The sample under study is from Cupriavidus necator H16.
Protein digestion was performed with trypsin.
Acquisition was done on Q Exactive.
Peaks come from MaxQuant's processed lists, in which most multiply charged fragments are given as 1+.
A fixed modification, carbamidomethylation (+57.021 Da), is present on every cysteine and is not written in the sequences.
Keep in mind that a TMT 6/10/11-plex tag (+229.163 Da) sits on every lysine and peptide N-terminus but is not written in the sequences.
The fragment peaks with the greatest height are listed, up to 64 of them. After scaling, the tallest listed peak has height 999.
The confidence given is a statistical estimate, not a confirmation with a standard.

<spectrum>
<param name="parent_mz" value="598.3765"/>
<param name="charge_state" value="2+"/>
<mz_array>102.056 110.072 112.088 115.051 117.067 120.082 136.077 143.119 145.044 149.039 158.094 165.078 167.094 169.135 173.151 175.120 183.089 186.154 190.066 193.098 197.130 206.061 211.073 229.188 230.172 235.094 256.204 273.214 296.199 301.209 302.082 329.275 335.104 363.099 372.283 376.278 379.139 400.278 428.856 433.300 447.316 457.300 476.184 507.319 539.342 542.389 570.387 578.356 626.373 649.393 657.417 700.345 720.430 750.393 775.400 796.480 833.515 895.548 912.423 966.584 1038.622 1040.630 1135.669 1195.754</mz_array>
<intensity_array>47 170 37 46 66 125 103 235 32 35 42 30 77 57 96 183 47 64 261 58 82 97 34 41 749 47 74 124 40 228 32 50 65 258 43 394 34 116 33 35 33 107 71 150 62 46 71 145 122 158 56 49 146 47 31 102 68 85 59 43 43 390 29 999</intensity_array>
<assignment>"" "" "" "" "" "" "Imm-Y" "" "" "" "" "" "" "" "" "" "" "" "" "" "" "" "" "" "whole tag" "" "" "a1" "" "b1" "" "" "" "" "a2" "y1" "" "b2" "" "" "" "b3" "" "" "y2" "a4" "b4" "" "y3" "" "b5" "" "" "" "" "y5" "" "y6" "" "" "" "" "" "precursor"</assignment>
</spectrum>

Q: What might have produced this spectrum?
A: AVGISYK
Confidence: confident

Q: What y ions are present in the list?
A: y1, y2, y3, y5 and y6.

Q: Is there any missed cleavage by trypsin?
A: None.

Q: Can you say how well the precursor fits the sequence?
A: Theoretical m/z 598.3762; mass error +0.5 ppm.

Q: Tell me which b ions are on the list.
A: b1, b2, b3, b4 and b5.